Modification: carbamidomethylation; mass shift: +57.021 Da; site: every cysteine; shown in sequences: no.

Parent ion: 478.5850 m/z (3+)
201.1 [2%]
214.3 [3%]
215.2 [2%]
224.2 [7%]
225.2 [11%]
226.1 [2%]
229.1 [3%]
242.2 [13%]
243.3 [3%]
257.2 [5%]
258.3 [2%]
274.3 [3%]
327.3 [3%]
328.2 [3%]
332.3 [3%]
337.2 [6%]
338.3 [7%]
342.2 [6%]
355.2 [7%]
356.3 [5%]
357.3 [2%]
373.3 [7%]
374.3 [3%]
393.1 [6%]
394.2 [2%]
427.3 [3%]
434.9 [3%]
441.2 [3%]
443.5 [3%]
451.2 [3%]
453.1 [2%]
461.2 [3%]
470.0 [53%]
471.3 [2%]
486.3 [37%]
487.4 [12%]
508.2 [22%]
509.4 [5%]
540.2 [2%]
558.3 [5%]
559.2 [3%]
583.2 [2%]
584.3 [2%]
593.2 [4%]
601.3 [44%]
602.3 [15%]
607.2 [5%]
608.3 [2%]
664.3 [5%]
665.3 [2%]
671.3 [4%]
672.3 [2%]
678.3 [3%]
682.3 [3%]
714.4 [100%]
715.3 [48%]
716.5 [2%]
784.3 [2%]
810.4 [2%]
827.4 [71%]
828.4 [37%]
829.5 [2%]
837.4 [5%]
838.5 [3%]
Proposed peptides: {"GVLENGGEAVGLYR": "99%"}
Elemental formula: C62H100N18O21
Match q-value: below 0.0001
Protein's organism: Bacillus subtilis
Measured neutral mass: 1432.733 Da
Order taken from the database: G1-E8, Y13-R14
Matched peaks:
a3	242.2
y2	338.3
y3	451.2
y4	508.2
y4 iso1	509.4
y5	607.2
y5 iso1	608.3
y6	678.3
b9	827.4
b9 iso1	828.4

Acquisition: The sample was obtained from Bacillus subtilis subsp. subtilis NCIB 3610 = ATCC 6051 = DSM 10. Sample details: strain: NCIB 3610; material: pellicle biofilm cells; time: 32 h. Peptides were generated by digestion with trypsin. Fragment ions were generated by HCD. Fragment tolerance: 0.5 m/z.